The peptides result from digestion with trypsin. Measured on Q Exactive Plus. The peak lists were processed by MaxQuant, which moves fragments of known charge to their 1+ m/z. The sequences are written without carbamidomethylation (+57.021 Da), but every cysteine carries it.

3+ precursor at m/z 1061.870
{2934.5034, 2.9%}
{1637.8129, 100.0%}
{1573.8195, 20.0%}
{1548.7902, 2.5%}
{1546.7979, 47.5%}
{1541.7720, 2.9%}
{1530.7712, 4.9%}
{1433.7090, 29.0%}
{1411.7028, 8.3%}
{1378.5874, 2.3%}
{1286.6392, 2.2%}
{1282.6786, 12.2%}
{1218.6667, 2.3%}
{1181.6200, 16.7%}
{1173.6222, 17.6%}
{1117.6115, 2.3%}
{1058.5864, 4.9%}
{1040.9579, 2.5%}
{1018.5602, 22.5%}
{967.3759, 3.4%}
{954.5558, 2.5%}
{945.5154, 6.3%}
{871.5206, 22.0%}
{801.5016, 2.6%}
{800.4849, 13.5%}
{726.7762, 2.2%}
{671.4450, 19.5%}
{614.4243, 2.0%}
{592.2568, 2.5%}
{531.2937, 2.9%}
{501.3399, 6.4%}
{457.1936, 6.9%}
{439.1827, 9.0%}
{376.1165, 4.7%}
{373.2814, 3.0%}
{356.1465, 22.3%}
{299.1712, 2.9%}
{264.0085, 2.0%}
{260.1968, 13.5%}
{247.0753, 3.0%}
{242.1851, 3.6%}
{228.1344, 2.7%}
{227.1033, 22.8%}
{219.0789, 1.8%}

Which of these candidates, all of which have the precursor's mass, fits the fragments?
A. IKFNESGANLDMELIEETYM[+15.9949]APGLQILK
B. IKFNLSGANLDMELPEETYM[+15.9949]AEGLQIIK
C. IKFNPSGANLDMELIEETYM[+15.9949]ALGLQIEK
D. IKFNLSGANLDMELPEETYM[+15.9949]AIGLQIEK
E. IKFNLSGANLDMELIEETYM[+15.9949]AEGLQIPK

(B)
Count of matched b and y ions: 6 for A, 18 for B, 8 for C, 13 for D and 7 for E.

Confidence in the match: high, 99%
Peak assignments: 219.0789 -> internal-M[+15.9949]A; 227.1033 -> internal-PE; 228.1344 -> internal-NL; 242.1851 -> b2; 247.0753 -> internal-DM; 260.1968 -> y2; 299.1712 -> internal-ANL; 356.1465 -> internal-PEE; 373.2814 -> y3; 376.1165 -> internal-DME; 457.1936 -> internal-PEET; 501.3399 -> y4; 614.4243 -> y5; 671.4450 -> y6; 800.4849 -> y7; 871.5206 -> y8; 945.5154 -> b9; 954.5558 -> y9-CH4SO; 1018.5602 -> y9; 1058.5864 -> b10; 1173.6222 -> b11; 1181.6200 -> y10; 1218.6667 -> y11-CH4SO; 1282.6786 -> y11; 1286.6392 -> b12-H2O; 1411.7028 -> y12; 1433.7090 -> b13; 1546.7979 -> b14; 1573.8195 -> y14-CH4SO; 1637.8129 -> y14